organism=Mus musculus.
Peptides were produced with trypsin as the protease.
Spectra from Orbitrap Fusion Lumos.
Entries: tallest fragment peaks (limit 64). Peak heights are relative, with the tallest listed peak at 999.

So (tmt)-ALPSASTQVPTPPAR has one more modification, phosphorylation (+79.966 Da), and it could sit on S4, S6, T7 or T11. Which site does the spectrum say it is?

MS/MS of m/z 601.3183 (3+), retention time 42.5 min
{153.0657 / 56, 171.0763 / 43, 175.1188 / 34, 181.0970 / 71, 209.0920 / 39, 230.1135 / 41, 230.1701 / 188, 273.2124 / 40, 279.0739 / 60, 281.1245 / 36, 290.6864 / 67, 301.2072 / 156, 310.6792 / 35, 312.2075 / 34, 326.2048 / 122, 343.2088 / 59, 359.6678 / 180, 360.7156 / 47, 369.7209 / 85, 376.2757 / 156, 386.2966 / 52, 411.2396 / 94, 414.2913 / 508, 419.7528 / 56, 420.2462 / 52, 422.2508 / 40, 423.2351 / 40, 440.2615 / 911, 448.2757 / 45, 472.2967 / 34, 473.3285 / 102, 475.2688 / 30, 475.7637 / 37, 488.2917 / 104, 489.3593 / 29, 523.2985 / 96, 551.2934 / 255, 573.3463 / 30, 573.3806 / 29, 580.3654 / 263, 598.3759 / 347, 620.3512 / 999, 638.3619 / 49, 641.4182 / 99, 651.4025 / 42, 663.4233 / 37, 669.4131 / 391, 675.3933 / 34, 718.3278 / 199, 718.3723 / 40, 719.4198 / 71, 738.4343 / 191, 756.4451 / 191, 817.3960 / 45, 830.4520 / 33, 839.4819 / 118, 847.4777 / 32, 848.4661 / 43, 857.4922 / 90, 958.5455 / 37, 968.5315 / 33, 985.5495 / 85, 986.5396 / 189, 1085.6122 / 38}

(tmt)-ALPSASTQVPT(ph)PPAR, with T11 as the site. Fits T11, not T7: y6++ at 359.6678, y6 at 718.3278 and b7 at 857.4922. Fits T11, not S6: y6++ at 359.6678, y6 at 718.3278 and b6 at 756.4451. The observation of b4 at 598.3759, b5 at 669.4131 and y6 at 718.3278 is consistent with T11 and inconsistent with S4.

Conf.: very strong, 99%
Peaks accounted for: y1 (175.1188); internal TQ (230.1135); intact tag (230.1701); a1 (273.2124); internal PT(ph) (279.0739); b1 (301.2072); y6-H3PO4++ (310.6792); y3 (343.2088); y6++ (359.6678); a2 (386.2966); b2 (414.2913); y4-H2O (422.2508); y4-NH3 (423.2351); y4 (440.2615); y5-H3PO4 (523.2985); b4-H2O (580.3654); b4 (598.3759); y6-H3PO4 (620.3512); a5 (641.4182); b5-H2O (651.4025); b5 (669.4131); y6 (718.3278); y7-H3PO4 (719.4198); b6-H2O (738.4343); b6 (756.4451); y7 (817.3960); b7-H2O (839.4819); y8-H3PO4 (847.4777); b7 (857.4922); b8-NH3 (968.5315); b8 (985.5495)